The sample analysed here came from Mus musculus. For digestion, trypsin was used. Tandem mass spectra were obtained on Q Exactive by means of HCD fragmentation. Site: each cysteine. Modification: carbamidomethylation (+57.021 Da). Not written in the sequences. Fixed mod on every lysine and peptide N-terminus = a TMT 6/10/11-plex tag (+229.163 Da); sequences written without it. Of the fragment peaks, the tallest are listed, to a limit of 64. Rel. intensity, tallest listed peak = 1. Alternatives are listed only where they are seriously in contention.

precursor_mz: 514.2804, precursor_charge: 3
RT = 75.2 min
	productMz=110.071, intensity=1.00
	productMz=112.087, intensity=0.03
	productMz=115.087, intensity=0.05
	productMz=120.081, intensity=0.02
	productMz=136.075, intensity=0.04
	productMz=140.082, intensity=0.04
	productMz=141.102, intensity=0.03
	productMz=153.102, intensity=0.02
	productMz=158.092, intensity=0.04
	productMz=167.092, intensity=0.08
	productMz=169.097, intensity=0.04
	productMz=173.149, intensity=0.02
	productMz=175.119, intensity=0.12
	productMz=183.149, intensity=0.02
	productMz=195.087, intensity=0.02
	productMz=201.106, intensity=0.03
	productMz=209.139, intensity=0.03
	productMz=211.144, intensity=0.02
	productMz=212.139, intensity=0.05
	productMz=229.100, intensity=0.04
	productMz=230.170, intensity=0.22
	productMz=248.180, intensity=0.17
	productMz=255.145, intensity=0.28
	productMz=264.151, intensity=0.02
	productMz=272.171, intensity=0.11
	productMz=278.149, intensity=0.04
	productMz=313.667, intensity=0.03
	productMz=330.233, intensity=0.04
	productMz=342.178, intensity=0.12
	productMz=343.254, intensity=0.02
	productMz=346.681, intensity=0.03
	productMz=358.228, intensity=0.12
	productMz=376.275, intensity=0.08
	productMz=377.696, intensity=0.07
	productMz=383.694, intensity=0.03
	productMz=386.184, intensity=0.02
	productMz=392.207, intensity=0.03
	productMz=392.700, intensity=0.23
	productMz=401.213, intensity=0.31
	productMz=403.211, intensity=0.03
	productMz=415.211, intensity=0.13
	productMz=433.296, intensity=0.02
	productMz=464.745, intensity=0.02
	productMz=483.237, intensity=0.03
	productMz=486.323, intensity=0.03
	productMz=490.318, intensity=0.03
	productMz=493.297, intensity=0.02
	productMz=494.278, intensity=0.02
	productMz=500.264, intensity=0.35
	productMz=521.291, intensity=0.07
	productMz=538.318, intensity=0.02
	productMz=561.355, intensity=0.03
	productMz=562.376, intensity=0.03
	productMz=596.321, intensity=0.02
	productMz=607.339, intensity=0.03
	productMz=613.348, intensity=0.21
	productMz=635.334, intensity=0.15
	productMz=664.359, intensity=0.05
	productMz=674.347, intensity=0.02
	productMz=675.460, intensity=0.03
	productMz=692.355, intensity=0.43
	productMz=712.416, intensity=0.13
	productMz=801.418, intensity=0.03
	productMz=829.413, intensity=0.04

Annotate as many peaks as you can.
110.07: imm H, 112.09: imm R-NH3, 136.08: imm Y, 158.09: y1-NH3, 167.09: GH-CO internal, 175.12: y1, 183.15: LP-CO internal, 195.09: GH internal, 201.11: PM-CO internal, 211.14: LP internal, 229.10: PM internal, 230.17: whole tag, 255.15: y2-NH3, 272.17: y2, 330.23: a1, 358.23: b1, 386.18: y3-NH3, 403.21: y3, 415.21: b5 2+, 464.75: b6 2+, 483.24: y4-NH3, 493.30: a2, 500.26: y4, 521.29: b2, 596.32: y5-NH3, 607.34: a3, 613.35: y5, 635.33: b3, 664.36: a4, 674.35: b4-H2O, 692.36: b4, 712.42: y6, 801.42: a5, 829.41: b5

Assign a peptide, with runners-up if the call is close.
QYNGHVLPMPR - high

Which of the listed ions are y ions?
y1, y2, y3, y4, y5 and y6.